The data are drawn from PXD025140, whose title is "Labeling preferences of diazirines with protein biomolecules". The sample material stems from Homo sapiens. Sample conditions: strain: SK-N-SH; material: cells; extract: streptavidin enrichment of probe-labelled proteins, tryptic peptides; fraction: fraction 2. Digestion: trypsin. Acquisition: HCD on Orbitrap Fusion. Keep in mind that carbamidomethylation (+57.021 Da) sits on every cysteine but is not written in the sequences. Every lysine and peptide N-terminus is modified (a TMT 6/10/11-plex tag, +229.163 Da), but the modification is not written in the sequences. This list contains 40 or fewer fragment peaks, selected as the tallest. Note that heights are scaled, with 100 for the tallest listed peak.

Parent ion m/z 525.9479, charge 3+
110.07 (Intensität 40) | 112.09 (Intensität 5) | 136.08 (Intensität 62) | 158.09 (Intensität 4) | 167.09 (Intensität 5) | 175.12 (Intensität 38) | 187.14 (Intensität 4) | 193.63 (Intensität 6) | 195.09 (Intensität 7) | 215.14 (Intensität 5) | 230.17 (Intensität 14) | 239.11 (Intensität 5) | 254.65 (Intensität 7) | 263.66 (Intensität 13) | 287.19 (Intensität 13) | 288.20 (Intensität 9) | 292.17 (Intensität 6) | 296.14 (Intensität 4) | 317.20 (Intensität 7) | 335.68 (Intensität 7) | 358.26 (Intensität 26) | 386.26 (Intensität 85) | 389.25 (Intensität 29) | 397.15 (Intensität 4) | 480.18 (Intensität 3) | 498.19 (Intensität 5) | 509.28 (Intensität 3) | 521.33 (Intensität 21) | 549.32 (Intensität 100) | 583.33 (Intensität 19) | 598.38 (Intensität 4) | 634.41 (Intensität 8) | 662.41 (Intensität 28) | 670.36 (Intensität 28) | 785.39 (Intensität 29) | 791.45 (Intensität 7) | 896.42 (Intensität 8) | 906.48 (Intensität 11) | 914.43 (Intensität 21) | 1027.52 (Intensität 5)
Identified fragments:
mz,ion
175.12,y1
288.20,y2
389.25,y3
263.66,y4++
583.33,y5
292.17,y5++
670.36,y6
335.68,y6++
785.39,y7
914.43,y8
1027.52,y9
287.19,b1
386.26,b2
549.32,b3
662.41,b4
791.45,b5
906.48,b6
158.09,y1-NH3
509.28,y4-NH3
254.65,y4-H2O++
896.42,y8-H2O
358.26,a2
521.33,a3
634.41,a4
167.09,int(GH-CO)
187.14,int(TL-CO)
195.09,int(GH)
215.14,int(TL)
239.11,int(HT)
296.14,int(GHT)
397.15,int(DSGH)
110.07,immonium H
112.09,immonium R-NH3
136.08,immonium Y
230.17,tag ion
ID: GVYLEDSGHTLR (confidence 99%)
Calculated mass: 1574.8256 Da
Mass error: -2.3 ppm
Explained intensity: 96%
Backbone bonds with an ion: 11 of 11
Protein: Peroxiredoxin-4 (PRDX4, Q13162)
Measured neutral mass: 1574.822 Da
Stretches of unproven order: none